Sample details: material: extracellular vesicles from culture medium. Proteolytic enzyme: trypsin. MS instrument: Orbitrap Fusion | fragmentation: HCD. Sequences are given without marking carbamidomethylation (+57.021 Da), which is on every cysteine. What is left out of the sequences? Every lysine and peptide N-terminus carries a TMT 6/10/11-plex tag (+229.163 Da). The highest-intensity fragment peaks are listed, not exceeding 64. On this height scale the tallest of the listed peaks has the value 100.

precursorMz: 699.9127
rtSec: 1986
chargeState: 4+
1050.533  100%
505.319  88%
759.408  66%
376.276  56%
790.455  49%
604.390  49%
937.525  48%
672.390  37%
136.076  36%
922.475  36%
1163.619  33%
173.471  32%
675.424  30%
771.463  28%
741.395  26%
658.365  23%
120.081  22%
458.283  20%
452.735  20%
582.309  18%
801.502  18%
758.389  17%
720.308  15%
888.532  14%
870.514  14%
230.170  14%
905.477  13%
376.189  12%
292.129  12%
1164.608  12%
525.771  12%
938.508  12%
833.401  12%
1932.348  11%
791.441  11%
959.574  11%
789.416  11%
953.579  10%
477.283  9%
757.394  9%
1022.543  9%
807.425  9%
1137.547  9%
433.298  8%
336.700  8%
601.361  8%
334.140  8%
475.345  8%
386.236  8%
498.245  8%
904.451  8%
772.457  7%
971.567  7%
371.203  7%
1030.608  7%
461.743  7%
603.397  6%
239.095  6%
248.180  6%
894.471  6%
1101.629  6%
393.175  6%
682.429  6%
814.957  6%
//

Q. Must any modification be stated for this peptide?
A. No, none.

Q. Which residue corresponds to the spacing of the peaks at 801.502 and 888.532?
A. gap=87.030; residue=serine (S); residue mass=87.032

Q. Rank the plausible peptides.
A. AAASAAVVTIGPSIVSAAAASPTQVK - 99%

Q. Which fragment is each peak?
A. 230.170 -> whole tag, 376.276 -> y1, 475.345 -> y2, 601.361 -> b5, 603.397 -> y3, 672.390 -> b6, 771.463 -> b7, 801.502 -> y5, 870.514 -> b8, 888.532 -> y6, 953.579 -> b9-H2O, 959.574 -> y7, 971.567 -> b9, 1030.608 -> y8, 1101.629 -> y9

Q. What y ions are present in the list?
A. y1, y2, y3, y5, y6, y7, y8 and y9.

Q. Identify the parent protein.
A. Uncharacterized protein (CHLRE_09g392867v5, A0A2K3DCH9), residues 2979 to 3004 (other genes whose proteins hold it: 1).

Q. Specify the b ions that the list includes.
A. b5, b6, b7, b8 and b9.